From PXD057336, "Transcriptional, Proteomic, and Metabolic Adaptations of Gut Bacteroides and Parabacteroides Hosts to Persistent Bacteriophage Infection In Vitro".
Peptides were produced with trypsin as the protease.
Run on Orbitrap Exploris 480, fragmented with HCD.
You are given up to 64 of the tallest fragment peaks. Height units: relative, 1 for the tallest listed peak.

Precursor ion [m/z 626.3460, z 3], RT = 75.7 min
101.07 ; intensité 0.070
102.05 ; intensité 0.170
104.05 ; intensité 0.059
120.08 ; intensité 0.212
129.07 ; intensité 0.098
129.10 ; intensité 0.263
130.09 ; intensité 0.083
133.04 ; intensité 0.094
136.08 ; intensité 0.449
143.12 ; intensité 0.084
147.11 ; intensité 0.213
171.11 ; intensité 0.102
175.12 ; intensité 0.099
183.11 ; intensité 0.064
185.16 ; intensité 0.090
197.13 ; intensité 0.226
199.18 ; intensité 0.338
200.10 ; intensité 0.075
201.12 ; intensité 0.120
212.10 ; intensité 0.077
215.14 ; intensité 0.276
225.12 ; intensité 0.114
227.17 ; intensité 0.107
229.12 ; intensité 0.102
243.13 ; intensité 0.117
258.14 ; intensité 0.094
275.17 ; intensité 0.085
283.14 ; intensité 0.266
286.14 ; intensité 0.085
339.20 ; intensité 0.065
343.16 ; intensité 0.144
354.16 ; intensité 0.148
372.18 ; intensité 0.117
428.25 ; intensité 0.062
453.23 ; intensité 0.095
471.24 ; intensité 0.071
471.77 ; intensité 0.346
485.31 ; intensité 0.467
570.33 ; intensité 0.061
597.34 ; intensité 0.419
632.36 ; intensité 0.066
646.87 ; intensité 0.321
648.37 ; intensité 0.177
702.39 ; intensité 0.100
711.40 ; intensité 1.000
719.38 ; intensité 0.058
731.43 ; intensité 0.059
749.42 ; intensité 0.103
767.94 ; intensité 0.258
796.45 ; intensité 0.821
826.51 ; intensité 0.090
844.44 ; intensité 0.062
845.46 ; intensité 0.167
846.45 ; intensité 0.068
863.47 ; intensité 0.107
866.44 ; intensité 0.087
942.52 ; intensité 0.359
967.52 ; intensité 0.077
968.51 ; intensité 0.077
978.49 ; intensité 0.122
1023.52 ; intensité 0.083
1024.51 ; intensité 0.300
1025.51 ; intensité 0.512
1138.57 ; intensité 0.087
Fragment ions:
175.12 y(1) +R
570.33 y(5)
597.34 y(10)^2
646.87 y(11)^2 +V
711.40 y(12)^2 +E
767.94 y(13)^2 +I
796.45 y(14)^2 +G
286.14 b(3) +GDL
343.16 b(4) +G
702.39 y(12)-H2O^2
258.14 a(3)
101.07 immonium Q
102.05 immonium E
Match: GDLGIEVPQERIPGIQR
How sure: high, 90%
Modified residues: none
Monoisotopic mass: 1876.0167 Da
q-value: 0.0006
Precursor neutral mass: 1876.016 Da
Probably co-isolated: EIEVLGTC[Carbamidomethyl]DNTYPLQK (3+, m/z 627.30): y(1) 147.11, b(2) 243.13, y(2) 275.17, b(3) 372.18, b(4) 471.24, y(4) 485.31, y(5) 648.37, y(6) 749.42, y(7) 863.47, y(8) 978.49